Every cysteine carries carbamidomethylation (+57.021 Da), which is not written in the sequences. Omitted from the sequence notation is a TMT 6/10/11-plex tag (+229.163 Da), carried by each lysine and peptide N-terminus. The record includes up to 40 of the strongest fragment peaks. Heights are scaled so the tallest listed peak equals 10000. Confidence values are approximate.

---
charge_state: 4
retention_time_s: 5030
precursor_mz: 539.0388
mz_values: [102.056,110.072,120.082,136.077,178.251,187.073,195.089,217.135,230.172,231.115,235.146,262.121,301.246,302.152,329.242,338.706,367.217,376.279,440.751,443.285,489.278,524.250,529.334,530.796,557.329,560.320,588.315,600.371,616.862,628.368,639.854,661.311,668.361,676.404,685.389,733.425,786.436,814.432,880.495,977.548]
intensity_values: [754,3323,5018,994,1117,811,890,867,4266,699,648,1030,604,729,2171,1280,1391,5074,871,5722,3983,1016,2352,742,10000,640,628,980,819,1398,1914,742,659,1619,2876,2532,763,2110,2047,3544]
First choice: VNNAGEFNTPFGHYK
How sure: very strong
Chemical formula: C93[13C]8H147N23[15N]2O27
Cleavages seen: 11 of 14
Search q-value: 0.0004
Taxon: Desulfitobacterium hafniense
Residues the ladder does not order: F7-T9, H13-Y14
Ions assigned:
y1 376.279
y3 676.404
y3^2+ 338.706
y4 733.425
y4^2+ 367.217
y5 880.495
y5^2+ 440.751
y6 977.548
y6^2+ 489.278
b1 329.242
b2 443.285
b3 557.329
b4 628.368
b5 685.389
b6 814.432
y7-H2O^2+ 530.796
y8-NH3^2+ 588.315
b5-NH3 668.361
a1 301.246
a3 529.334
a4 600.371
a6 786.436
internal GE 187.073
internal GH 195.089
internal FN 262.121
internal PFG 302.152
immonium E 102.056
immonium H 110.072
immonium F 120.082
immonium Y 136.077
cleaved tag 230.172

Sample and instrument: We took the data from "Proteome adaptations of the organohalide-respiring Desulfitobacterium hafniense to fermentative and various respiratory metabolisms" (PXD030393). Sample source (organism): Desulfitobacterium hafniense DCB-2. Sample details: strain: DCB-2; material: cells; extract: OFF-Gel peptide fraction; fraction: 09. Protein digestion was performed with trypsin. Fragmentation was carried out by HCD, with Orbitrap Fusion Lumos as the instrument.